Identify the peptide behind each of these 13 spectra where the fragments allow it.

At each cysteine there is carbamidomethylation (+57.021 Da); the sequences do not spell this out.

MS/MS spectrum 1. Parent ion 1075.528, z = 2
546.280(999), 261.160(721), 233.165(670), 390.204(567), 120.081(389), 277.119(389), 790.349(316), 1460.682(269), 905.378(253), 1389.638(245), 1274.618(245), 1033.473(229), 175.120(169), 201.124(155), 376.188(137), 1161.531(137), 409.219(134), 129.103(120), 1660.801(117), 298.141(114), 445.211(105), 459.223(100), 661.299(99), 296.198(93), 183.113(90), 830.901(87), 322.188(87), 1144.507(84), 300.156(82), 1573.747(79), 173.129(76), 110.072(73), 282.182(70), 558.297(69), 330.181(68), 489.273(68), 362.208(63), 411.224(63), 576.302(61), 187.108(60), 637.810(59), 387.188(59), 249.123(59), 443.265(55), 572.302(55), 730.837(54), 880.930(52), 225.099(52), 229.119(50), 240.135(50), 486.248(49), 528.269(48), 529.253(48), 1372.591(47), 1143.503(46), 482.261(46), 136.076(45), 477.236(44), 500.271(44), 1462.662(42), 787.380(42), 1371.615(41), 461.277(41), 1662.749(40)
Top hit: no confident match

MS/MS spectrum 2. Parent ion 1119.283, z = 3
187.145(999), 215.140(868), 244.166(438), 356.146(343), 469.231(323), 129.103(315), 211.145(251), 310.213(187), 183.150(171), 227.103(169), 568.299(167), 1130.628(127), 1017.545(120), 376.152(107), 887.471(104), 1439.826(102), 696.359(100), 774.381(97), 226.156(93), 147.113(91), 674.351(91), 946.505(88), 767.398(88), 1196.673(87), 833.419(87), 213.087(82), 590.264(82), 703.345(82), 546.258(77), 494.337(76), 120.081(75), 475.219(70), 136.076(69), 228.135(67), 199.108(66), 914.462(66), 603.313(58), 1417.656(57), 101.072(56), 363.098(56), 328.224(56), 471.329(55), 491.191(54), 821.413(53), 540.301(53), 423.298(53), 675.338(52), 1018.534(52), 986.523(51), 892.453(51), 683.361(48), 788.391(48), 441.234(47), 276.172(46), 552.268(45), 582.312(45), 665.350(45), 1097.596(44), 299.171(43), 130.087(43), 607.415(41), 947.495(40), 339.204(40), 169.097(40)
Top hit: not identified

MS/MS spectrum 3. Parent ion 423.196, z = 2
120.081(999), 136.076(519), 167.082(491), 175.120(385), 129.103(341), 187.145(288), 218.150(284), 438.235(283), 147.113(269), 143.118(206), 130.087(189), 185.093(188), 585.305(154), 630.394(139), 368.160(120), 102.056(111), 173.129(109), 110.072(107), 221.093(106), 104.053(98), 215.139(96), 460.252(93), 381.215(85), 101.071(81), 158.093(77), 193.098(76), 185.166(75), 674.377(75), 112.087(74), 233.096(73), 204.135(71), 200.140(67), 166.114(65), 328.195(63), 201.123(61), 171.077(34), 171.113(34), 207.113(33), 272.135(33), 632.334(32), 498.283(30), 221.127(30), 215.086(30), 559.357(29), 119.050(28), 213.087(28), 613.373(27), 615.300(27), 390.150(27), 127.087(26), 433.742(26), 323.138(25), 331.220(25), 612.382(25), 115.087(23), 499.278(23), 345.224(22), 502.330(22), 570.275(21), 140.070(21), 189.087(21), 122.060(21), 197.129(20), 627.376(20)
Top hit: EMFGYAK
Conf.: 90%
Ion assignments:
102.056	a(1)+
104.053	immonium M
120.081	immonium F
129.103	y(1)-H2O+
130.087	y(1)-NH3+
136.076	immonium Y
147.113	y(1)+
193.098	int(GY-CO)
200.140	y(2)-H2O+
201.123	y(2)-NH3+
218.150	y(2)+
221.093	int(GY)
233.096	a(2)+
368.160	int(FGY)
381.215	y(3)+
390.150	b(3)-H2O+
438.235	y(4)+
585.305	y(5)+

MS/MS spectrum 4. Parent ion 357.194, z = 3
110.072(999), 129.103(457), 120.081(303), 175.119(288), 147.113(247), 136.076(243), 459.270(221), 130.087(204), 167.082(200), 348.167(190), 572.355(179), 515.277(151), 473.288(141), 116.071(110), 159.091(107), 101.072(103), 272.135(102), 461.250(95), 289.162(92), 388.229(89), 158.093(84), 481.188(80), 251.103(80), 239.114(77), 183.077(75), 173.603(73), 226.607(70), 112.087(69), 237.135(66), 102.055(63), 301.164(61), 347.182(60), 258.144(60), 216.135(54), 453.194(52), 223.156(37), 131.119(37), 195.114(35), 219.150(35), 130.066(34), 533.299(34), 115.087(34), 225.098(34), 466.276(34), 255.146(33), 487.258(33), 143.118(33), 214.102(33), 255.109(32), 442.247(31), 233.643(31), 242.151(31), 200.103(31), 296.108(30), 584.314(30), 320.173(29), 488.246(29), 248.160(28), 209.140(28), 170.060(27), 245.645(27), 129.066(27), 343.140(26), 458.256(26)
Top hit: QMTHLAVNR
Conf.: 75%
Ion assignments:
101.072	a(1)+
110.072	immonium H
112.087	immonium R-NH3
158.093	y(1)-NH3+
175.119	y(1)+
272.135	y(2)-NH3+
289.162	y(2)+
343.140	b(3)-H2O+
388.229	y(3)+
442.247	y(4)-NH3+
459.270	y(4)+
481.188	b(4)-NH3+
572.355	y(5)+

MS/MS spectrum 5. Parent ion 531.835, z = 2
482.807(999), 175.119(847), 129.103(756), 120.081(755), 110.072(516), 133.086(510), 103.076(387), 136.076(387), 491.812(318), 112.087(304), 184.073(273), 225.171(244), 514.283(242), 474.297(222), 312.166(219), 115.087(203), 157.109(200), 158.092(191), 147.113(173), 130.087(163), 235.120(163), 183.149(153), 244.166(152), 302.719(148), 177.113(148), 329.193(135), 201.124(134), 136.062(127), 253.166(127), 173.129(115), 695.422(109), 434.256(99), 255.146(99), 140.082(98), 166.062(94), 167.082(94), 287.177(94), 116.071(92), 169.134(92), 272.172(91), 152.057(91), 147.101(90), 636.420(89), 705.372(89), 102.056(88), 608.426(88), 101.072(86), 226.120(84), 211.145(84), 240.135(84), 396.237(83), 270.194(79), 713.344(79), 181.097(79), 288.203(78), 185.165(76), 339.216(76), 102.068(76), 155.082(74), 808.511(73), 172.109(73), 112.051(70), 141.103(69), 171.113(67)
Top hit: unknown

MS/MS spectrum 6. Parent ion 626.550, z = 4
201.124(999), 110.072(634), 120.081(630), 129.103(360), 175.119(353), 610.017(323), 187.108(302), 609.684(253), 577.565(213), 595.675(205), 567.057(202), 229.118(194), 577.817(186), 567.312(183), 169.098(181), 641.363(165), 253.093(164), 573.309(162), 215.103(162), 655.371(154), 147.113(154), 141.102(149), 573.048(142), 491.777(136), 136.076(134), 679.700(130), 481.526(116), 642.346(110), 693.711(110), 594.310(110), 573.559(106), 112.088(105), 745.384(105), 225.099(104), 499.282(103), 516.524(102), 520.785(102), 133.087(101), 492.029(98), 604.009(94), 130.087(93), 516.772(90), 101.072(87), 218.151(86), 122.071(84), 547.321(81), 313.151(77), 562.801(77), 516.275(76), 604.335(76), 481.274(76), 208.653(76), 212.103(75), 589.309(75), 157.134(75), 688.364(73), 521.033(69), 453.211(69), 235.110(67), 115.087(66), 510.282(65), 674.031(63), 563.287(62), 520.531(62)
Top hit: unidentified

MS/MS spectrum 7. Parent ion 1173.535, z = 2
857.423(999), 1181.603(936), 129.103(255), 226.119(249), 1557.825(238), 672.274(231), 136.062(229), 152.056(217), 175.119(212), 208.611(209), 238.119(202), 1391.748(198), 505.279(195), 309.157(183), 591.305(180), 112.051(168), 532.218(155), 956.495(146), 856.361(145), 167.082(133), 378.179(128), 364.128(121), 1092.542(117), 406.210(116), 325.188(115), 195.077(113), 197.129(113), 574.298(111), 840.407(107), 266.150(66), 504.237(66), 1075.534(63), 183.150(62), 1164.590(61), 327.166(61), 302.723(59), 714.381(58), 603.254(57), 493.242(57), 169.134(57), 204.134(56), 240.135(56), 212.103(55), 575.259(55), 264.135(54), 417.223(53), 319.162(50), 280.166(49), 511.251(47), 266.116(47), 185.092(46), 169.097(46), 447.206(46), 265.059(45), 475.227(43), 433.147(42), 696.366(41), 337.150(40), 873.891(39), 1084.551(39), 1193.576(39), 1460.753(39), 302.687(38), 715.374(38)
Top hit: no reliable match

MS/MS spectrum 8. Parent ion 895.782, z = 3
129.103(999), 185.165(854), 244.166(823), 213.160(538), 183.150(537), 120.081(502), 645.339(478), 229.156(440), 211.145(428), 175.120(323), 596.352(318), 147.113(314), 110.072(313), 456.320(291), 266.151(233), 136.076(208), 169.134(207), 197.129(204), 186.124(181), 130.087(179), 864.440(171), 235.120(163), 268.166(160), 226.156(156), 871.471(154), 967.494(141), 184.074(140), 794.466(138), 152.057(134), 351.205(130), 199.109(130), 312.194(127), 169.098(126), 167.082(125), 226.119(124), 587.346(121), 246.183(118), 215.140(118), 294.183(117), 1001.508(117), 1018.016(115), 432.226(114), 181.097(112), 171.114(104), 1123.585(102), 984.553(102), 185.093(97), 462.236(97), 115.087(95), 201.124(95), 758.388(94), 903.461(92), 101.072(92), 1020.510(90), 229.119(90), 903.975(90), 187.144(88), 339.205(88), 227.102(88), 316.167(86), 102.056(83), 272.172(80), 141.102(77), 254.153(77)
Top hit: no confident match

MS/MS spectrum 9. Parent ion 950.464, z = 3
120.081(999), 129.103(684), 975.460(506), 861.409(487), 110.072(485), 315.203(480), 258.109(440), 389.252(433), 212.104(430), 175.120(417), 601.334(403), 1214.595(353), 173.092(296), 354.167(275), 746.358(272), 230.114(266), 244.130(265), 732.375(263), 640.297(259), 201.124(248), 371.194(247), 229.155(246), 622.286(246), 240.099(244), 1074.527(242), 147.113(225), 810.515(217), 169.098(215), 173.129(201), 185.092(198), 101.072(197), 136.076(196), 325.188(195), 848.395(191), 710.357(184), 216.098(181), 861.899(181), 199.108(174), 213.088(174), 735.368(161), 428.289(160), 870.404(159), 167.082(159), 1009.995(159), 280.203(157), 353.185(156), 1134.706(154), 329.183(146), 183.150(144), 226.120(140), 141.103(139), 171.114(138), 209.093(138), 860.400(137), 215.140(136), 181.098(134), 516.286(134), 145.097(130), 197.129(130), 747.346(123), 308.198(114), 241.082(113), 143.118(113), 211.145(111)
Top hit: unidentified

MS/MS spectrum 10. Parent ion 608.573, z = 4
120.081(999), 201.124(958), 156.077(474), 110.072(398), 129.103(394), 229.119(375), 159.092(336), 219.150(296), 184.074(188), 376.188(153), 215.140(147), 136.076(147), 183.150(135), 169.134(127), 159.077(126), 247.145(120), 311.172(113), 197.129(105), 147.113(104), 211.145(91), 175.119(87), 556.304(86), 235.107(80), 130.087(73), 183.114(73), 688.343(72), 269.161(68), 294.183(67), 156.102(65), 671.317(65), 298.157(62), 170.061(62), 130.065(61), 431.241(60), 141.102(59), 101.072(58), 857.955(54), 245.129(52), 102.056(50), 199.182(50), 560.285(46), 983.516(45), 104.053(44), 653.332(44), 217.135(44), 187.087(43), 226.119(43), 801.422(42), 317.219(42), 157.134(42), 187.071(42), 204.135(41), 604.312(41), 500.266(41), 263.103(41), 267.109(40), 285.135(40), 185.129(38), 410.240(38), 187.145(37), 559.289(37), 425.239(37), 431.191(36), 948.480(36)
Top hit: DAWKPFADKPLVDFLQEHFK
Conf.: 90%
Ion assignments:
101.072	immonium Q
102.056	immonium E
110.072	immonium H
120.081	immonium F
129.103	y(1)-H2O+
130.087	y(1)-NH3+
147.113	y(1)+
159.077	a(2)+
159.092	immonium W
187.071	b(2)+
294.183	y(2)+
376.188	int(DFL)
425.239	int(PLVD)
431.191	int(PFAD)
431.241	y(3)+
559.289	int(PFADK)
560.285	y(4)+
604.312	p-NH3++++
671.317	y(5)-NH3+
688.343	y(5)+
801.422	y(6)+
948.480	y(7)+

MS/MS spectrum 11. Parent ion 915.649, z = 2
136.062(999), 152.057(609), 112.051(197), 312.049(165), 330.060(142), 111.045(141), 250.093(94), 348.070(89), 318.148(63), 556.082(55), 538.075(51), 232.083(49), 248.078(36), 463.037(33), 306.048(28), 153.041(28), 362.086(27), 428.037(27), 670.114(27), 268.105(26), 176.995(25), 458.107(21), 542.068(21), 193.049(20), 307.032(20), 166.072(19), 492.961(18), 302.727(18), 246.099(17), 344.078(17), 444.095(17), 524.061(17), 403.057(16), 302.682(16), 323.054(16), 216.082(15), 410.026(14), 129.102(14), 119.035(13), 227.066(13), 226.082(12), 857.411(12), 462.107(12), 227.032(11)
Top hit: none found

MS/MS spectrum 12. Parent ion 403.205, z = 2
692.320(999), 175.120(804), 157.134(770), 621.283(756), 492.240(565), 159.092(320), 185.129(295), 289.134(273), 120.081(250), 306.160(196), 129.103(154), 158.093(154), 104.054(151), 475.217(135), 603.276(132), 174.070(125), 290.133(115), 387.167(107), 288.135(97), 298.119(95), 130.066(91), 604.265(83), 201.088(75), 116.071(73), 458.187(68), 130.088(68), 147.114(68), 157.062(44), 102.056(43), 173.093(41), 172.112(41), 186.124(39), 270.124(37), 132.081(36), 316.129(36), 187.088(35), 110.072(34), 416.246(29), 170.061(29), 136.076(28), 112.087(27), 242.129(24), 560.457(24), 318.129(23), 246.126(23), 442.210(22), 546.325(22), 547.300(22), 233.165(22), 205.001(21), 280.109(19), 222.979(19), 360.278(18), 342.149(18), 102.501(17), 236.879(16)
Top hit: no reliable match

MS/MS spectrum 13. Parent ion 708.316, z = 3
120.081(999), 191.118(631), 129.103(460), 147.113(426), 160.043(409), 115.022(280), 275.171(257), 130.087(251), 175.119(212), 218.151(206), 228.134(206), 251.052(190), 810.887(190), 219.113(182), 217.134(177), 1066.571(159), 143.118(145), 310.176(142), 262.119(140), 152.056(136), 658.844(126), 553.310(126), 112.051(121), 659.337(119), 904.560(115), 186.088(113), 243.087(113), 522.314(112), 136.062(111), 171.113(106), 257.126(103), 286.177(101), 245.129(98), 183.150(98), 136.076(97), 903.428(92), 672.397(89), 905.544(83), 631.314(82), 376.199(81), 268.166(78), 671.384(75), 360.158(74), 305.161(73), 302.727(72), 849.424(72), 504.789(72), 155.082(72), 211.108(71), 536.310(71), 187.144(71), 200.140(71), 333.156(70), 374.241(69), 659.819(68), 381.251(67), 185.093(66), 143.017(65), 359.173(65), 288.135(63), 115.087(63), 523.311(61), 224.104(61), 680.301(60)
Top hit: no peptide assigned

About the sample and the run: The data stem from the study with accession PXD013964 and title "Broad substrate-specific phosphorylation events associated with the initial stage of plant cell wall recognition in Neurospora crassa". Sample species: Neurospora crassa. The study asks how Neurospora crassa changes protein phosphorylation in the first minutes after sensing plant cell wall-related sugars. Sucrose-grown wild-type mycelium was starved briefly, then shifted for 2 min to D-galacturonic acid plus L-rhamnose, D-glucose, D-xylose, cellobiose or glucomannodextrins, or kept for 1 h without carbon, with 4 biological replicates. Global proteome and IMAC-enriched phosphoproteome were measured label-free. Peptides were produced with trypsin as the protease. Mass spectrometer used: Q Exactive.